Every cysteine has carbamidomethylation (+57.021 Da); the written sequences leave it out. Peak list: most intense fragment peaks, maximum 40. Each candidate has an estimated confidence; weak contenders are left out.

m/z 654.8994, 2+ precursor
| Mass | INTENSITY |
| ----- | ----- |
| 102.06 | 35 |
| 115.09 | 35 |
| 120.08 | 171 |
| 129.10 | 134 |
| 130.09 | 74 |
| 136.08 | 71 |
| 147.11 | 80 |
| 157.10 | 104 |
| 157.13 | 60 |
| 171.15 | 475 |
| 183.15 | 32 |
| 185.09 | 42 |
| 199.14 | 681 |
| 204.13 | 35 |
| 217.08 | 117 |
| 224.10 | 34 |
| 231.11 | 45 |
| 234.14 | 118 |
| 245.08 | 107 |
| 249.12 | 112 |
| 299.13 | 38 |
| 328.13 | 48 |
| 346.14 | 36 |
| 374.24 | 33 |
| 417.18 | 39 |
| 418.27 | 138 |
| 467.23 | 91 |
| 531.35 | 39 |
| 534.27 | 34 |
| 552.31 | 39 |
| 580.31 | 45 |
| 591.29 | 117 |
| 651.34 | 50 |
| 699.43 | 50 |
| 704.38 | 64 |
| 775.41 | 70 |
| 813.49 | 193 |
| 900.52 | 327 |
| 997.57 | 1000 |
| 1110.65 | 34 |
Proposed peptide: VVLPSGGPAIALSK 0.99
Modified residues: none
Monoisotopic mass: 1307.7813 Da
Error: +2.3 ppm
Explained intensity: 71%
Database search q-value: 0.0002
Assigned peaks: 129.10 [y1-H2O], 130.09 [y1-NH3], 147.11 [y1], 157.10 [int PS-CO], 171.15 [a2], 185.09 [int PS], 199.14 [b2], 234.14 [y2], 299.13 [int PSGG], 418.27 [y4], 467.23 [int PSGGPA], 531.35 [y5], 813.49 [y9], 900.52 [y10], 997.57 [y11], 1110.65 [y12]
Probably mixed in: EFSAVAIGCGLGK (2+, m/z 654.84): 204.13 [y2], 374.24 [y4], 591.29 [y6], 704.38 [y7], 775.41 [y8]

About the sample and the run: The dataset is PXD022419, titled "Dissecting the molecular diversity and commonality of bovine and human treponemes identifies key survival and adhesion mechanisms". Sample conditions: organism: Treponema pedis; material: cell pellet. Proteins were digested with trypsin. Instrument | Q Exactive.